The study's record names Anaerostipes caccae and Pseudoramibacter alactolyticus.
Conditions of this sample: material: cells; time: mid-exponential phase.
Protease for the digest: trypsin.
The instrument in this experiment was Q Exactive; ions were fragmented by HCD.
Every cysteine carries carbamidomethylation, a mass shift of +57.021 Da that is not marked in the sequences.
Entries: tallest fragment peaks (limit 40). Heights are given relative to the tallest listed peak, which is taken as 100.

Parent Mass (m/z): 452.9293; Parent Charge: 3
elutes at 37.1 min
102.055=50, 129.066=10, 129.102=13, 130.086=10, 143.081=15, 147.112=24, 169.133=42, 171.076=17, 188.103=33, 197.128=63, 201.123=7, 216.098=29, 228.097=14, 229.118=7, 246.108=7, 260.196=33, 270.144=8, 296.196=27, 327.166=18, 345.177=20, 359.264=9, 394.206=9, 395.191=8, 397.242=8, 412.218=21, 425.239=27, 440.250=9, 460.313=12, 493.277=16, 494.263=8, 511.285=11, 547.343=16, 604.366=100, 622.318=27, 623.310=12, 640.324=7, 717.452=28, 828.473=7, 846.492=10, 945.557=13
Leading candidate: NTPVVELGSTVIK
Assignment confidence: 99%
Elemental formula: C60H105N15O20
Precursor mass error: +0.0 ppm
Cleavages seen: 10 of 12
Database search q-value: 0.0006
Protein match: Acetyl-CoA acetyltransferase (HMP0721_1667, E6MHW2)
Measured neutral mass: 1355.766 Da
Residues whose order the peaks leave open: N1-T2, P3-V4
Ion assignments:
immonium E	102.055
y1-H2O	129.102
y1-NH3	130.086
y1	147.112
internal PV-CO	169.133
a2	188.103
internal PV	197.128
internal TV	201.123
b2	216.098
internal GST-H2O	228.097
internal VE	229.118
internal GST	246.108
y2	260.196
internal PVV	296.196
internal GSTV	345.177
y3	359.264
b4-H2O	394.206
b4-NH3	395.191
internal TPVV	397.242
b4	412.218
internal PVVE	425.239
y4	460.313
b5-H2O	493.277
b5-NH3	494.263
b5	511.285
y5	547.343
y6	604.366
b6-H2O	622.318
b6	640.324
y7	717.452
y8-H2O	828.473
y8	846.492
y9	945.557